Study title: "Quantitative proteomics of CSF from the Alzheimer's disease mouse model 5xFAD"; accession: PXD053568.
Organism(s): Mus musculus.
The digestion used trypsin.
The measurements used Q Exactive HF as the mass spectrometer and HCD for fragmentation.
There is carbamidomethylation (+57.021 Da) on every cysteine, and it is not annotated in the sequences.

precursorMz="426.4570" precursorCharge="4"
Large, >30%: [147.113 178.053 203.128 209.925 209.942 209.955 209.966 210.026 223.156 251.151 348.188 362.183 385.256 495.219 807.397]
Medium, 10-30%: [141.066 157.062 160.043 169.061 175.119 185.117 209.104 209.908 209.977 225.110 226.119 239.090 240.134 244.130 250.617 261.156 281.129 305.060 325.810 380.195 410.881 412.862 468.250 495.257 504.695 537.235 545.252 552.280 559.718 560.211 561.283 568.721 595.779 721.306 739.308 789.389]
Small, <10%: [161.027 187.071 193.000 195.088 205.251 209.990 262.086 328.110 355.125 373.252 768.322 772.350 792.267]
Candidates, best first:
1. HIEDSGEKPNTFSNK (near certain)
Mods: none; Precursor mass error: +1.8 ppm; Intensity explained: 33%; Protein: Secretogranin-1 (Chgb, P16014); Protein positions: 186-200; Organism: Mus musculus
Peak labels:
147.113 → y1
223.156 → a2
244.130 → y2-NH3
251.151 → b2
261.156 → y2
348.188 → y3
362.183 → b3-H2O
380.195 → b3
468.250 → y8 2+
495.219 → b4
495.257 → y4
545.252 → b10-H2O 2+
552.280 → y10-H2O 2+
561.283 → y10 2+
595.779 → b11-H2O 2+
768.322 → b7
789.389 → y7-H2O
807.397 → y7